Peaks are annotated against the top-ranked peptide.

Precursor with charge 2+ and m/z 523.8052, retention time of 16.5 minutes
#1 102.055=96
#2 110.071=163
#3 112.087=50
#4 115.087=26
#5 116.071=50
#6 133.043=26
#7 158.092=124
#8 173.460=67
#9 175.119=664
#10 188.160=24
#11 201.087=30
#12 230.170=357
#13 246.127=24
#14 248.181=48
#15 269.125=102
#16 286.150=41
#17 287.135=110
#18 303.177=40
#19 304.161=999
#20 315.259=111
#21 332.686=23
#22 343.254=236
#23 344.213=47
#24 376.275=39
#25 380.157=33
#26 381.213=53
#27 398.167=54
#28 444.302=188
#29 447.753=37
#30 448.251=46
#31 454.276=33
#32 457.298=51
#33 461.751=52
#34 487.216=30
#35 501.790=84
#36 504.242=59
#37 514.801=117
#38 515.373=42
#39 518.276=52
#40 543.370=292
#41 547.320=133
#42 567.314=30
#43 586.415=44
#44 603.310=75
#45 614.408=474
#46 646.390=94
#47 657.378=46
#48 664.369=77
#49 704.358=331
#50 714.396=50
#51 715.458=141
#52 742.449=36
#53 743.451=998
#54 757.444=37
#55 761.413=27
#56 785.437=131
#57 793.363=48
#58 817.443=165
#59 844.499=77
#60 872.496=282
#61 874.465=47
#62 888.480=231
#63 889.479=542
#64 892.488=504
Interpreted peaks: y1 at 175.119, y2 at 304.161, y4 at 504.242, y5 at 603.310, y6 at 704.358, b1 at 343.254, b2 at 444.302, b3 at 543.370, b4 at 614.408, b5 at 743.451, b6 at 872.496, y1-NH3 at 158.092, y2-H2O at 286.150, y2-NH3 at 287.135, y4-NH3 at 487.216, a1 at 315.259, a3 at 515.373, a4 at 586.415, a5 at 715.458, a6 at 844.499, precursor-H2O++ at 514.801, internal AE at 201.087, Imm-E at 102.055, Imm-R-NH3 at 112.087, intact tag at 230.170
Assignment: [+229.1629]-LTVAEER (99%)
Chemical formula: C42[13C]4H80N11[15N]O15
Mass error: -1.2 ppm
Matched intensity: 64%
Species: Homo sapiens
Measured neutral mass: 1045.596 Da

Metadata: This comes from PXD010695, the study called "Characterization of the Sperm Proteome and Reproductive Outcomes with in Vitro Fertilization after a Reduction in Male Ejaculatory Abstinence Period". Sampled organism(s): Homo sapiens. Sample conditions: material: sperm from semen; clinical group: normal. Digestion protease: trypsin. Instrument: Orbitrap Fusion (fragmentation by HCD).